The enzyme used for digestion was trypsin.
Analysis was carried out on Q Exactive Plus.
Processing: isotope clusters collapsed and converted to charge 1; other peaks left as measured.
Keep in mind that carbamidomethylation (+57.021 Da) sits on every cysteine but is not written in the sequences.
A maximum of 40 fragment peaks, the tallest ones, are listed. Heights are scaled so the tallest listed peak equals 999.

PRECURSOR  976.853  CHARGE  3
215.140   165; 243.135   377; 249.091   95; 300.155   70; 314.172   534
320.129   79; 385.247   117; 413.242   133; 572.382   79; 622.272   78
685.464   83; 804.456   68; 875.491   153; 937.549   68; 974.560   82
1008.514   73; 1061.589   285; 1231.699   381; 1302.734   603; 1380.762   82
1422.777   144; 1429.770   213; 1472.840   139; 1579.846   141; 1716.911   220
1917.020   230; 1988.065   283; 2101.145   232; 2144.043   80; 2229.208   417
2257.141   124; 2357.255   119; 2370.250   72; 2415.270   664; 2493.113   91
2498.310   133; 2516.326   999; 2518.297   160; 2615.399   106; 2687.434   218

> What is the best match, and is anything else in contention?
IEAVTGEGAIASLHAQSDQLHDIAQLLK
How sure: 99%

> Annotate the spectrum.
215.14 is a(2)+, 243.14 is b(2)+, 300.16 is internal EAV, 314.17 is b(3)+, 385.25 is a(4)+, 413.24 is b(4)+, 572.38 is y(5)+, 685.46 is y(6)+, 937.55 is y(8)+, 1380.76 is y(12)+, 1579.85 is y(14)+, 1716.91 is y(15)+, 1917.02 is y(17)+, 1988.07 is y(18)+, 2101.15 is y(19)+, 2229.21 is y(21)+, 2415.27 is y(23)+, 2498.31 is y(24)-H2O+, 2516.33 is y(24)+, 2615.40 is y(25)+